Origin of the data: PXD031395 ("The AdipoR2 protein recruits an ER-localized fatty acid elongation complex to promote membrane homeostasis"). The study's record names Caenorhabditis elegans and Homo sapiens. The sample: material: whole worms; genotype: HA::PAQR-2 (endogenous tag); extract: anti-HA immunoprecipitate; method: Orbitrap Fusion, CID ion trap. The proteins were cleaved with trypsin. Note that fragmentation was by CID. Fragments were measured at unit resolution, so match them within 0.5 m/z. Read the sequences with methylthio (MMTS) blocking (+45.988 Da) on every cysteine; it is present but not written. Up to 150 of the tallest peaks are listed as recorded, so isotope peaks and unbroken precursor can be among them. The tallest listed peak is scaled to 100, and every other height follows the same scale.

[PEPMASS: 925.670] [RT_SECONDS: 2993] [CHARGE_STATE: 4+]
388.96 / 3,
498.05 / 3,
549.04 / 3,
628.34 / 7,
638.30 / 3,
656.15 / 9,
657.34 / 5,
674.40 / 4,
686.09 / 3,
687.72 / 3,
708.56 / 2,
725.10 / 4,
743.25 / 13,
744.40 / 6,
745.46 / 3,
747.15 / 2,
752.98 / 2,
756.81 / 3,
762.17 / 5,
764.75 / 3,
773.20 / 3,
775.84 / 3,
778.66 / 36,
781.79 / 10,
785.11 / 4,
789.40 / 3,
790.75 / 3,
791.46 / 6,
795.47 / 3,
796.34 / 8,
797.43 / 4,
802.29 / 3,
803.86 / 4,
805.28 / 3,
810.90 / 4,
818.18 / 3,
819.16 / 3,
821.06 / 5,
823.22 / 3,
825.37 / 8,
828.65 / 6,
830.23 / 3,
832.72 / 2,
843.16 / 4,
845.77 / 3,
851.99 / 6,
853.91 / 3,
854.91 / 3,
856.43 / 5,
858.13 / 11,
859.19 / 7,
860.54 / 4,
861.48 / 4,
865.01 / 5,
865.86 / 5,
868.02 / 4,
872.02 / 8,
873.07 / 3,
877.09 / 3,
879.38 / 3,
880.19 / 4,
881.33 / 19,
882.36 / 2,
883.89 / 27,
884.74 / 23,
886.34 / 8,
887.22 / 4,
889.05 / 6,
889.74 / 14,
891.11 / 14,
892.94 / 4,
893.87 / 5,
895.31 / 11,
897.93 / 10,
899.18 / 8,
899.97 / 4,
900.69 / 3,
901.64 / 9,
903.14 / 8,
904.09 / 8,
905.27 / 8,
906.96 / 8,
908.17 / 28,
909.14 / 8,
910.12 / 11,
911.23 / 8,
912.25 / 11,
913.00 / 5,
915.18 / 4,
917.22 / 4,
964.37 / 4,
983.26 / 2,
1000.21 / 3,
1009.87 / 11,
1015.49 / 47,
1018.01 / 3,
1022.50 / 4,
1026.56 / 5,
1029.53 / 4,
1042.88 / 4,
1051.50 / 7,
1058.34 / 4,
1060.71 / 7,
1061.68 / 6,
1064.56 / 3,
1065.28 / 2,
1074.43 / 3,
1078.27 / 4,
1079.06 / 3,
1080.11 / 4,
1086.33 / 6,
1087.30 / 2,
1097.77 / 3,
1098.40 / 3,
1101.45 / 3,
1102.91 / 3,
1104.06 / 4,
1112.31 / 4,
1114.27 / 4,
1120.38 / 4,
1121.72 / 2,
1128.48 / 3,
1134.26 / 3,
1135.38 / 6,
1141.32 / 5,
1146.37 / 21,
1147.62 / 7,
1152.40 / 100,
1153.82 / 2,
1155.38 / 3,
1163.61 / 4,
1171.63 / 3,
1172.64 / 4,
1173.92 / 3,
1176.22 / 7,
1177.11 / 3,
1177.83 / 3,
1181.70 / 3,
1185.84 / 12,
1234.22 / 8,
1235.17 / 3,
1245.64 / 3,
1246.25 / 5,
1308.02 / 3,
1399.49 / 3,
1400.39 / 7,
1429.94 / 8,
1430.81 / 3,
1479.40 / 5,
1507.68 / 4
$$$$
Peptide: FLEEHPGGEEVLREQAGGDATENFEDVGHSTDAR at M+1
Confidence: 40%
Other candidates: FLEEHPGGEEVLREQ[Deamidated]AGGDATENFEDVGHSTDAR [25%]; FLEEHPGGEEVLREQAGGDATEN[Deamidated]FEDVGHSTDAR [10%]
Assigned peaks for the first candidate: b5 656.15, y7 743.25, y7 isotope 744.40, b24+++ 872.02, y29+++ 1015.49